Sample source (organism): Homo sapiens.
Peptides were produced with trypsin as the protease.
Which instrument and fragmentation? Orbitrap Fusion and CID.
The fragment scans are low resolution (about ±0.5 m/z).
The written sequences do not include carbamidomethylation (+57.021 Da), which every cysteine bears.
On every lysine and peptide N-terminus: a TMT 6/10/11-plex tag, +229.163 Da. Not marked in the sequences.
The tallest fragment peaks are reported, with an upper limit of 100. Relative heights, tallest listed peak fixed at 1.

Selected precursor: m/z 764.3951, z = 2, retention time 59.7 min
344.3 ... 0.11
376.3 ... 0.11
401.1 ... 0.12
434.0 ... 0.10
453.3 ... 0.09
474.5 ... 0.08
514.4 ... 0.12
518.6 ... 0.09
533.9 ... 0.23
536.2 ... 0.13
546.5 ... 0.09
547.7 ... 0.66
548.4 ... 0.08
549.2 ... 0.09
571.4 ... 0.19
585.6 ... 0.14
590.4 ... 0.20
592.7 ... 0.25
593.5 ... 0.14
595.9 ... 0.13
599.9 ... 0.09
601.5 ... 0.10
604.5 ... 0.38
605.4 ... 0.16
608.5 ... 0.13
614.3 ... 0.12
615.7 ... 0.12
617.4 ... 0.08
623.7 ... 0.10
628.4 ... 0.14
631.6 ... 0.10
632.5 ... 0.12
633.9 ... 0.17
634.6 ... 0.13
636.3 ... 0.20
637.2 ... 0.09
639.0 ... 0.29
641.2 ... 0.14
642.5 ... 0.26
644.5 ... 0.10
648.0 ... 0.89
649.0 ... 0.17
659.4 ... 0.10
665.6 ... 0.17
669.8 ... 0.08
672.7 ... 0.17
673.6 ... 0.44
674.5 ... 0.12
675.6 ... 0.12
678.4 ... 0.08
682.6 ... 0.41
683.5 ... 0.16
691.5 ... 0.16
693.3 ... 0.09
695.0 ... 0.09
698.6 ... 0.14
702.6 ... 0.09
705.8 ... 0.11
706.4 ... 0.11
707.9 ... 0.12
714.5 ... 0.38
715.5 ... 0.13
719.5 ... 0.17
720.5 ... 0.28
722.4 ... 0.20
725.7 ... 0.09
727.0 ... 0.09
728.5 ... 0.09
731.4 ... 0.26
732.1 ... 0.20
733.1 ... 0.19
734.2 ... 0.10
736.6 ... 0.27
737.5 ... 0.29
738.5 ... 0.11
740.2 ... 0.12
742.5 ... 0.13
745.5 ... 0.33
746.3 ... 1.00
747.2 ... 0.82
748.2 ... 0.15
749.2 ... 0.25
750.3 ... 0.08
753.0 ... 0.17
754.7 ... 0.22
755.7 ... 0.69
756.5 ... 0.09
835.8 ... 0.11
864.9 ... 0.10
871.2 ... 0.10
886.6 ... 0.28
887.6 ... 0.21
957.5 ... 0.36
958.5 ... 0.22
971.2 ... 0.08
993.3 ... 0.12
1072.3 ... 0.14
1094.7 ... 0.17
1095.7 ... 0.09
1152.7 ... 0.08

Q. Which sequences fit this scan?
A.
1) LLEGEDAHLSSQ (confidence 0.98)

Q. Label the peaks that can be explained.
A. y5 (571.4), b3 (585.6), b9 2+ (604.5), b4 or y6 (642.5), b10 2+ (648.0), precursor-H2O 2+ (755.7), y8 or b6 (886.6), b7 (957.5), b7 isotope (958.5), b8 (1094.7), b8 isotope (1095.7)

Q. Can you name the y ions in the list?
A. y5.

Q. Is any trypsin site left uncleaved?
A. No site was missed.

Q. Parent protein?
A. Keratin, type I cytoskeletal 16 (KRT16, P08779), residues 420 to 431.